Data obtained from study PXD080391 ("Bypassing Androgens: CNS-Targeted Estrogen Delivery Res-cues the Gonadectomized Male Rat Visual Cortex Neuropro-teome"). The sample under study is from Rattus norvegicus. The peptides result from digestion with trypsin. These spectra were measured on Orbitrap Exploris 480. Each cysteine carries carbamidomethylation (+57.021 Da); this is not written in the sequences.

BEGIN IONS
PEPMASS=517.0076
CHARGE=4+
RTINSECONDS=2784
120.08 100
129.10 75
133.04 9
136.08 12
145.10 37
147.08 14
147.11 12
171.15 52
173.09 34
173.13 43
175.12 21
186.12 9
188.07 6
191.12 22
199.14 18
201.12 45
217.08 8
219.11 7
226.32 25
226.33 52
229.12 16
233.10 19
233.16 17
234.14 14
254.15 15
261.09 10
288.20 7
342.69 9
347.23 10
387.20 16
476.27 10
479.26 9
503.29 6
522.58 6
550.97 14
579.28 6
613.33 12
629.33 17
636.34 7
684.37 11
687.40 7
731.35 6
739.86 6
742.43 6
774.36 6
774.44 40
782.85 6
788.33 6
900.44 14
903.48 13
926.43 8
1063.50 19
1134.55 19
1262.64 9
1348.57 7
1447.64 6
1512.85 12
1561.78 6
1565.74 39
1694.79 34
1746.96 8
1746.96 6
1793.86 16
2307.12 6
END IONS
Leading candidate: ATVVESSEKAYSEAHEISK 0.99
Molecular formula: C88H141N23O34
Calculated mass: 2064.0011 Da
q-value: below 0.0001
Source protein: 14-3-3 protein gamma (Ywhag, P61983)
Protein's organism: Rattus norvegicus
Annotation: 147.11 = y1, 234.14 = y2, 347.23 = y3, 476.27 = y4, 613.33 = y5, 684.37 = y6, 342.69 = y6^2+, 900.44 = y8, 1063.50 = y9, 1134.55 = y10, 1262.64 = y11, 739.86 = y13^2+, 1565.74 = y14, 522.58 = y14^3+, 1694.79 = y15, 1793.86 = y16, 173.09 = b2, 129.10 = y1-18, 731.35 = y13-17^2+, 254.15 = b3-18, 145.10 = a2, 136.08 = imm. Y
Likely co-fragmented peptide: LFQECCPHSTDRVVLIGGKPDR, 5+, precursor 517.66. Ions: 175.12 = y1, 387.20 = y3, 629.33 = y6, 742.43 = y7, 1512.85 = y14, 1746.96 = y16